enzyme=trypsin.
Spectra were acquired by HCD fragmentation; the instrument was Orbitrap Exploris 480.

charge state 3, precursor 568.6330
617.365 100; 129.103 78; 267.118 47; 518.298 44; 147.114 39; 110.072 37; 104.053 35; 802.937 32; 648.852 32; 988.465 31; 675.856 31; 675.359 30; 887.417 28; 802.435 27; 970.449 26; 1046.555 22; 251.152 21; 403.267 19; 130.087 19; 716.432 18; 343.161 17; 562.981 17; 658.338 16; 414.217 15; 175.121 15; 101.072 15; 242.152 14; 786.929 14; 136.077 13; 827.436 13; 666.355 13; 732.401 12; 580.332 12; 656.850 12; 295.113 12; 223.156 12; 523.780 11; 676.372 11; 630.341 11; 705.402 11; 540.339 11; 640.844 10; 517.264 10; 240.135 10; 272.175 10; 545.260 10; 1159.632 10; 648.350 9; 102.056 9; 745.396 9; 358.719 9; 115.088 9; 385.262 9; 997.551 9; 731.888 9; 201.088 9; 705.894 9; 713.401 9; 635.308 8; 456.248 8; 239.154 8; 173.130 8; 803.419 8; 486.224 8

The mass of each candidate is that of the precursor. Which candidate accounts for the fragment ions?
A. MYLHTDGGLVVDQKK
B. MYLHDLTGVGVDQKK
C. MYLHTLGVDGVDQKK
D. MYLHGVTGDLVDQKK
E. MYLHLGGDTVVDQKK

Candidate E, MYLHLGGDTVVDQKK.

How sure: almost certain, 99%
Fragment annotation:
- 101.072: Q immonium
- 104.053: M immonium
- 110.072: H immonium
- 129.103: y1-H2O
- 130.087: y1-NH3
- 136.077: Y immonium
- 147.114: y1
- 223.156: int(LH-CO)
- 251.152: int(LH)
- 267.118: a2
- 295.113: b2
- 343.161: int(VDQ)
- 358.719: y6^2+
- 403.267: y3
- 414.217: int(YLH)
- 517.264: a4
- 518.298: y4
- 523.780: y10^2+
- 545.260: b4
- 580.332: y11^2+
- 617.365: y5
- 648.852: y12^2+
- 658.338: b5
- 705.402: y13^2+
- 716.432: y6
- 786.929: y14^2+
- 887.417: b8
- 970.449: b9-H2O
- 988.465: b9
- 1046.555: y10
- 1159.632: y11